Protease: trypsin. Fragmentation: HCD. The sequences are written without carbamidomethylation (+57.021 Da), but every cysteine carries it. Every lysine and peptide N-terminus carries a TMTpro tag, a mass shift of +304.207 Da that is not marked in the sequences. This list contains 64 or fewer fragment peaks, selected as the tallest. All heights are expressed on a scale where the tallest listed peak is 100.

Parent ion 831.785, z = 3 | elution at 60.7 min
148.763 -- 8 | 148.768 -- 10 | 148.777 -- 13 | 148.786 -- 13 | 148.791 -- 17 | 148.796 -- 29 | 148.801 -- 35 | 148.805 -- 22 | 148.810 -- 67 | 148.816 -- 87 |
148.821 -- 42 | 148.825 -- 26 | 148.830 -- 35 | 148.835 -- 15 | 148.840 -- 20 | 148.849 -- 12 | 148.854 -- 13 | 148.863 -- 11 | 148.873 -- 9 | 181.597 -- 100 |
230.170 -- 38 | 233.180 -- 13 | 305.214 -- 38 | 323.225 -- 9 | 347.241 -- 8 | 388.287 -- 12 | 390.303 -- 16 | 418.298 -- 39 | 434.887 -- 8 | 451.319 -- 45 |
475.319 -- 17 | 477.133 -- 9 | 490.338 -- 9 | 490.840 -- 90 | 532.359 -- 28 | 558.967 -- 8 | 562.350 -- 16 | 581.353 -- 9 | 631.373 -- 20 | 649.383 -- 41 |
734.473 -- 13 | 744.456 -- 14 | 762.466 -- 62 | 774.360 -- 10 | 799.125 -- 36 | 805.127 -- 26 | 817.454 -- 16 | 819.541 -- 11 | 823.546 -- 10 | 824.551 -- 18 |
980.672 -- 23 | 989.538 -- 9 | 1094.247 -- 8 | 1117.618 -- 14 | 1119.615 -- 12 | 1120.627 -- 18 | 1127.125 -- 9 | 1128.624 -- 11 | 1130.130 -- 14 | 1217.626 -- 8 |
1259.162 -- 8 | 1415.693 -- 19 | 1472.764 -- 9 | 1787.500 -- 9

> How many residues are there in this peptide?
It contains 14 residues.

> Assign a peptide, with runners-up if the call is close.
{"LGSSLPQDDDT[+79.9663]PKK": "99%"}

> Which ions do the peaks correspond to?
[(305.214, "intact tag"), (390.303, "a1"), (418.298, "b1"), (451.319, "y1"), (475.319, "b2"), (490.840, "y3^2"), (532.359, "y4-H3PO4^2"), (562.350, "b3"), (581.353, "y4^2"), (631.373, "b4-H2O"), (649.383, "b4"), (734.473, "a5"), (744.456, "b5-H2O"), (762.466, "b5"), (799.125, "precursor-H3PO4^3"), (817.454, "y9-H3PO4^2"), (980.672, "y3"), (989.538, "y13-H3PO4^2"), (1217.626, "b9"), (1415.693, "b11-H3PO4")]

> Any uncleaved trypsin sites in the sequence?
1 left uncut: after K13.